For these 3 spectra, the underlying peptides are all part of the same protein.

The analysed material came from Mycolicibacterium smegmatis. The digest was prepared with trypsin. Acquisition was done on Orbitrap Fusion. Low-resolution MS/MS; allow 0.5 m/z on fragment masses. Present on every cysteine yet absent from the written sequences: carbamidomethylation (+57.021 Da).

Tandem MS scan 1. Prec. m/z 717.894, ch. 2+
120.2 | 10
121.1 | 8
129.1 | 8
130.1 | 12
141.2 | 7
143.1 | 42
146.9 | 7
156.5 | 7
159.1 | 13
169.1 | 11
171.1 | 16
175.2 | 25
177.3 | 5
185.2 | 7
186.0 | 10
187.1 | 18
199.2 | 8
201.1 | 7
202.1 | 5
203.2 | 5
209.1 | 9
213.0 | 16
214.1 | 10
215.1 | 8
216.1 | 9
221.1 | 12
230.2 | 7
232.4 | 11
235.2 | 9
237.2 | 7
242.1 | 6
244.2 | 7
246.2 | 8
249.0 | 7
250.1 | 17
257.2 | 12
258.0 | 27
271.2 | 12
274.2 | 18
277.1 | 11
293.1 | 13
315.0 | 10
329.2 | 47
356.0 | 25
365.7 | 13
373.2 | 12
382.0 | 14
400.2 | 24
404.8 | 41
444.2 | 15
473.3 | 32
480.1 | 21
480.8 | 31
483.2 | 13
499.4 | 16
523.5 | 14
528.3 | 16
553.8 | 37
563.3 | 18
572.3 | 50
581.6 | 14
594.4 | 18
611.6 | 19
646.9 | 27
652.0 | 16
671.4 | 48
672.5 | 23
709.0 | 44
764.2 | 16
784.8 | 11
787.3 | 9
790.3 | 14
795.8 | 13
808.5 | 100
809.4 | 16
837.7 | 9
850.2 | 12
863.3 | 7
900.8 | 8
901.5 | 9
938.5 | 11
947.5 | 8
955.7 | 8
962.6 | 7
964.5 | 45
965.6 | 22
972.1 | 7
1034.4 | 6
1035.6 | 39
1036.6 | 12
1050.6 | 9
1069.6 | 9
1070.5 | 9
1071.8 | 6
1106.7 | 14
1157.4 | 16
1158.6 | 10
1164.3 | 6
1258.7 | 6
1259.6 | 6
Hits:
* AAADAAGVHVVINAR - 99%
Interpreted peaks:
| m/z | ion |
|---|---|
| 175.2 | y1+ |
| 246.2 | y2+ |
| 473.3 | y4+ |
| 572.3 | y5+ |
| 671.4 | y6+ |
| 808.5 | y7+ |
| 404.8 | y7++ |
| 964.5 | y9+ |
| 1035.6 | y10+ |
| 1106.7 | y11+ |
| 553.8 | y11++ |
| 611.6 | y12++ |
| 646.9 | y13++ |
| 143.1 | b2+ |
| 214.1 | b3+ |
| 329.2 | b4+ |
| 400.2 | b5+ |
| 528.3 | b7+ |
| 764.2 | b9+ |
| 863.3 | b10+ |
| 962.6 | b11+ |
| 947.5 | y9-NH3+ |
| 709.0 | precursor-H2O++ |
| 672.5 | y6+ iso1 |
| 809.4 | y7+ iso1 |
| 965.6 | y9+ iso1 |
| 1036.6 | y10+ iso1 |

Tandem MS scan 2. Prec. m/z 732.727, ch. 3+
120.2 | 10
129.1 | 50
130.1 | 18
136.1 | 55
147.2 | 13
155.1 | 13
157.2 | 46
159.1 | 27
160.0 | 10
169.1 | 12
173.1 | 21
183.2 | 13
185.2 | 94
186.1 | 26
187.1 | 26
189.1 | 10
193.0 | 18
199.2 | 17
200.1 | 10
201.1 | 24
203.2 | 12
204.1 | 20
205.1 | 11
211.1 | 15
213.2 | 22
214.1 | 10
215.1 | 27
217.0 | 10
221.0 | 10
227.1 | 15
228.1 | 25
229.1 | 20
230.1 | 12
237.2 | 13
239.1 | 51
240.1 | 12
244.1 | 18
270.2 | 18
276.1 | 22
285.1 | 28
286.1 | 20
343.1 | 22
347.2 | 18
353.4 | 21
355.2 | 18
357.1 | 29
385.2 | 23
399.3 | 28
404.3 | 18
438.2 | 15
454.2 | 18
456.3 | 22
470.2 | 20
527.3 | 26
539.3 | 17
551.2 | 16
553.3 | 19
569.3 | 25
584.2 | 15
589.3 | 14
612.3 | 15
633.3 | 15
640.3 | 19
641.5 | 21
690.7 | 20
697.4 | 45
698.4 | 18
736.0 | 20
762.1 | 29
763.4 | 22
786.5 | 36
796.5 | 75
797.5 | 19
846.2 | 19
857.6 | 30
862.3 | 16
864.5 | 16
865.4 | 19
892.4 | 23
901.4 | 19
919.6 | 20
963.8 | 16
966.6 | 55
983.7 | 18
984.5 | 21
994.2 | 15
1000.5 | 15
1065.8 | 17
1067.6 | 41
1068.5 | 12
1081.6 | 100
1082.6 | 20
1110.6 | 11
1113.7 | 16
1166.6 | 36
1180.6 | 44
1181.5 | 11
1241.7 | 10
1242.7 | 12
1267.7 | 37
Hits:
* LAVDAGFAALTVGSHPVADSIGK - 99%
Interpreted peaks:
| m/z | ion |
|---|---|
| 147.2 | y1+ |
| 204.1 | y2+ |
| 404.3 | y4+ |
| 786.5 | y8+ |
| 1067.6 | y11+ |
| 1166.6 | y12+ |
| 1267.7 | y13+ |
| 762.1 | y16++ |
| 185.2 | b2+ |
| 399.3 | b4+ |
| 527.3 | b6+ |
| 129.1 | y1-H2O+ |
| 157.2 | a2+ |
| 120.2 | imm F |
| 1068.5 | y11+ iso1 |

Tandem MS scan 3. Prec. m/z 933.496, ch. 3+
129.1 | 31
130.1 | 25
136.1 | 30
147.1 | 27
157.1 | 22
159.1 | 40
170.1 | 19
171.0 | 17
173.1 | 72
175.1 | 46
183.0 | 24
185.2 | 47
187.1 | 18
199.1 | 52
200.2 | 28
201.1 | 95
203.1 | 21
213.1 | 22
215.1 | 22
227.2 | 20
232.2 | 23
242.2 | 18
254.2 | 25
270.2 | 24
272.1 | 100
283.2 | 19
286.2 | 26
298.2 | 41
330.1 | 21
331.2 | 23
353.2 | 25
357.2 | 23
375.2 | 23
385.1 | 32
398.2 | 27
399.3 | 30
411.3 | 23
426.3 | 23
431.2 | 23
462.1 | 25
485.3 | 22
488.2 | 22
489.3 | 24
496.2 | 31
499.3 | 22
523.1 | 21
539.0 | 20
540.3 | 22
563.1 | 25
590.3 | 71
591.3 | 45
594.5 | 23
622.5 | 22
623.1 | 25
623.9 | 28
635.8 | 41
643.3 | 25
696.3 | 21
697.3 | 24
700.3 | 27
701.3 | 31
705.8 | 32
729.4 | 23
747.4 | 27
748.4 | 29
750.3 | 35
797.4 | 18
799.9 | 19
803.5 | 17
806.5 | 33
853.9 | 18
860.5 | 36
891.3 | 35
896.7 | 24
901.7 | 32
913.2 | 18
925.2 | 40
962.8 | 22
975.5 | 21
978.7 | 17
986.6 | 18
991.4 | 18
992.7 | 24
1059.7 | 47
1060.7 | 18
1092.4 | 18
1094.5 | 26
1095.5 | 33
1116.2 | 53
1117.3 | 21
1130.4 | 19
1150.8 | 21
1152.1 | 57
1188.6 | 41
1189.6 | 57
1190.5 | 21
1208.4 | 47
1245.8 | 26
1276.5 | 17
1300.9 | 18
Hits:
* AEALLALHRPGDPGVLPTVWDAWSAR - 99%
Interpreted peaks:
| m/z | ion |
|---|---|
| 175.1 | y1+ |
| 590.3 | y5+ |
| 353.2 | y6++ |
| 891.3 | y7+ |
| 1188.6 | y10+ |
| 729.4 | y13++ |
| 201.1 | b2+ |
| 272.1 | b3+ |
| 385.1 | b4+ |
| 623.1 | b12++ |
| 183.0 | b2-H2O+ |
| 173.1 | a2+ |
| 357.2 | a4+ |
| 159.1 | imm W |

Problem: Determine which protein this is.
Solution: Transferase (MSMEG_0422, A0QPJ7).

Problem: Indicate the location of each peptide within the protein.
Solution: AEALLALHRPGDPGVLPTVWDAWSAR (13-38), LAVDAGFAALTVGSHPVADSIGK (39-61), AAADAAGVHVVINAR (142-156).

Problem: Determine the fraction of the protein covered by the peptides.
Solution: They cover 64 of 255 residues (25%).